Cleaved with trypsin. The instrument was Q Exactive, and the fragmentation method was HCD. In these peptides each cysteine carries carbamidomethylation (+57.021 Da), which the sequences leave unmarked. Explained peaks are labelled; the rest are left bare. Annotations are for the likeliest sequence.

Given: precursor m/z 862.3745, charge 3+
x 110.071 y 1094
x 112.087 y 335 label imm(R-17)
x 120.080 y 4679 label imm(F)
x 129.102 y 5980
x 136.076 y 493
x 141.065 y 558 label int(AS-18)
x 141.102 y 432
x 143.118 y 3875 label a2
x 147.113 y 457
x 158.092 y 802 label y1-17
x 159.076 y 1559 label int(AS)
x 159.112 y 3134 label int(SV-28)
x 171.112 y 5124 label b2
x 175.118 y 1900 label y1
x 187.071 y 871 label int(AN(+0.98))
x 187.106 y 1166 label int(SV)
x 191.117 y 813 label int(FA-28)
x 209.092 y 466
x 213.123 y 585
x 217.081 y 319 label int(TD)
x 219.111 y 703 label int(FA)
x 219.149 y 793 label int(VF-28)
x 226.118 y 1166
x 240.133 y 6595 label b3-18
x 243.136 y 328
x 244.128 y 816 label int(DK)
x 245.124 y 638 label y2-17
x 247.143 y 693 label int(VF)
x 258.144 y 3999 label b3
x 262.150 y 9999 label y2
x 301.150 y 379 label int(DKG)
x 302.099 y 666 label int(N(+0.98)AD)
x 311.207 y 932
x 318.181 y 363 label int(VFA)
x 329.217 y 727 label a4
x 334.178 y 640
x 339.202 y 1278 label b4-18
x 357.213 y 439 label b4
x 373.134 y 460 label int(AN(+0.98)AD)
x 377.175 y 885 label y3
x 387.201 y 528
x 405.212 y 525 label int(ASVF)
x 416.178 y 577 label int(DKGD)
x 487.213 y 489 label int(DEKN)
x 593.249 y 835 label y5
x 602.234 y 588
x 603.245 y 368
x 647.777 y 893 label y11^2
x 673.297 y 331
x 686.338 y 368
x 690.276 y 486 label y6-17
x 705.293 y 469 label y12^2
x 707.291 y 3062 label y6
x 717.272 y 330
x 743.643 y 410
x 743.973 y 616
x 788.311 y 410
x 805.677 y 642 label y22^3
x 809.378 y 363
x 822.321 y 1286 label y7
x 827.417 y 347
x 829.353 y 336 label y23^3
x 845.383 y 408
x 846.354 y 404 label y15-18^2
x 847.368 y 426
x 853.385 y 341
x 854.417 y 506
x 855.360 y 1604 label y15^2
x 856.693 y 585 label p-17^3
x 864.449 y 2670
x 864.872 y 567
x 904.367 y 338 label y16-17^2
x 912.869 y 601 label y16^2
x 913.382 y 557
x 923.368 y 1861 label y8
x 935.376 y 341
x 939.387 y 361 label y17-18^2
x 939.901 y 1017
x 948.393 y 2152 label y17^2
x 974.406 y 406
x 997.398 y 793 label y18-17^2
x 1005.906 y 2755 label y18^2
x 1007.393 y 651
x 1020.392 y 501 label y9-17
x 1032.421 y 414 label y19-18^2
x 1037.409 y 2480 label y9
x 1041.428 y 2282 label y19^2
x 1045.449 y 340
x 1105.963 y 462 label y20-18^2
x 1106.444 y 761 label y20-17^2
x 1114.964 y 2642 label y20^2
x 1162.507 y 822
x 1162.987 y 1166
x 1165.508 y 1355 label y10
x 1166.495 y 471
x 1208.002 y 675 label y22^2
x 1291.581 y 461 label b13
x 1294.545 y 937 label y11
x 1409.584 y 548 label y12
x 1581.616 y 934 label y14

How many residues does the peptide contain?
It contains 24 residues.

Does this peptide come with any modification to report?
Yes. Present: deamidation on N7.

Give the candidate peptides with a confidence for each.
  VASVFAN(+0.98)ADKGDDEKNTDNSEDSR	0.99